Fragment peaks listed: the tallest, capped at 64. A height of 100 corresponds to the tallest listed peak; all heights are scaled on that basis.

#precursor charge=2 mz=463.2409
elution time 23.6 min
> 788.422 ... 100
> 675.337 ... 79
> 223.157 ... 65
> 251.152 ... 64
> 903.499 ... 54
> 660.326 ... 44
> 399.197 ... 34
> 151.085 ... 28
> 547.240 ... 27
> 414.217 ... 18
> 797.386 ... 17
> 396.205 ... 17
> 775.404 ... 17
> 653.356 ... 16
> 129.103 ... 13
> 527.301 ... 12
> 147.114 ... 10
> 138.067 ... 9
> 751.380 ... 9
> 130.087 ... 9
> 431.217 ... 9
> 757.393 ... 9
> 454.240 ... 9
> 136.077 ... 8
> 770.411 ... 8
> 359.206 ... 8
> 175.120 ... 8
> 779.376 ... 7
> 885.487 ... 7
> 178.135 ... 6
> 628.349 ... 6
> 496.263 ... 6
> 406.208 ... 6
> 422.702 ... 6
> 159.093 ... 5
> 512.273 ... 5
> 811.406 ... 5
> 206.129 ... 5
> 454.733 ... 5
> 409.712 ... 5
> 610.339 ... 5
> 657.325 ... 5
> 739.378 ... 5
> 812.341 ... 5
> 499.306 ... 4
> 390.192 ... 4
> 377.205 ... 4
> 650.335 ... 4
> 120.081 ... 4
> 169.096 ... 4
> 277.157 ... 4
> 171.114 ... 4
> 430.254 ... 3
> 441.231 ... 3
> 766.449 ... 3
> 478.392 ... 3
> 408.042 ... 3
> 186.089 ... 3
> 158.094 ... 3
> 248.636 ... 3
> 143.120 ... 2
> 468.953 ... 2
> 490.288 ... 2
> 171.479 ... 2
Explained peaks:
788.422 y6
675.337 y5
223.157 a2
251.152 b2
414.217 b3
396.205 b3-H2O
129.103 y1-H2O
527.301 b4
147.114 y1
751.380 a6
130.087 y1-NH3
454.240 parent-H2O^2
136.077 imm. Y
770.411 y6-H2O
779.376 b6
628.349 b5
512.273 y4
454.733 parent-NH3^2
610.339 b5-H2O
657.325 y5-H2O
499.306 a4
390.192 b6^2
277.157 int(LY)
First choice: HLYLTEK + a sodium ion in place of a proton (+21.982 Da) (site open) (90%)
Measured neutral mass: 924.467 Da

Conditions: The peptides come from proteins digested with trypsin. Acquired on Orbitrap Exploris 480 with HCD.